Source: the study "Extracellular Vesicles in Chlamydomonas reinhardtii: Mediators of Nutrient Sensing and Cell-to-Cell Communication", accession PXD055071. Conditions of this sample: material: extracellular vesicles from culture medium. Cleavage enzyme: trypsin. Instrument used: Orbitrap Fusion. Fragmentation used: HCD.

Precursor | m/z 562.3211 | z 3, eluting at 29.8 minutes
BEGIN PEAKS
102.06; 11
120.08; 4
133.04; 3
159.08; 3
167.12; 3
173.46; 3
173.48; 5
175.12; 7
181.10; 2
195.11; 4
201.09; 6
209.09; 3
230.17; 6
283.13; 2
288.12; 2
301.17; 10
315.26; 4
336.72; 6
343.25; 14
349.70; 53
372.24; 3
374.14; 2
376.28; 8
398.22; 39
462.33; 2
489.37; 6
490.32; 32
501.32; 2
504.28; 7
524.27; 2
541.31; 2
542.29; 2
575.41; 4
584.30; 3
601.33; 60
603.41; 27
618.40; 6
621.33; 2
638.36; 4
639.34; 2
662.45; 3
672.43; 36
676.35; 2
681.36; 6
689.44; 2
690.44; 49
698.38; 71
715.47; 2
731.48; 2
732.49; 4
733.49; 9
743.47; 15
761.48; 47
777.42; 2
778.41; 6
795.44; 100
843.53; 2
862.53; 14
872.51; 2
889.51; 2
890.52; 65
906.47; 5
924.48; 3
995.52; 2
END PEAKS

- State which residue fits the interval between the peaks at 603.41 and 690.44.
  A difference of 87.03 is observed; it matches serine (S), residue mass 87.03.

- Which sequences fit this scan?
  [TMT6plex]-LFLSAEPPPSLER
Chance of being right: 99%

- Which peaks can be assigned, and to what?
  imm. E 102.06 | imm. F 120.08 | int. SA 159.08 | int. PP-28 167.12 | y1 175.12 | int. PP 195.11 | int. AE 201.09 | cleaved tag 230.17 | int. SAE 288.12 | y5^2+ 301.17 | a1 315.26 | b1 343.25 | y6^2+ 349.70 | y7^2+ 398.22 | a2 462.33 | b2 490.32 | y4 504.28 | int. PPSLE 524.27 | a3 575.41 | y5-17 584.30 | y5 601.33 | b3 603.41 | a4 662.45 | b4-18 672.43 | y6-17 681.36 | b4 690.44 | y6 698.38 | a5 733.49 | b5-18 743.47 | b5 761.48 | y7-18 777.42 | y7-17 778.41 | y7 795.44 | a6 862.53 | b6-18 872.51 | b6 890.52 | y8-18 906.47 | y8 924.48 | y9 995.52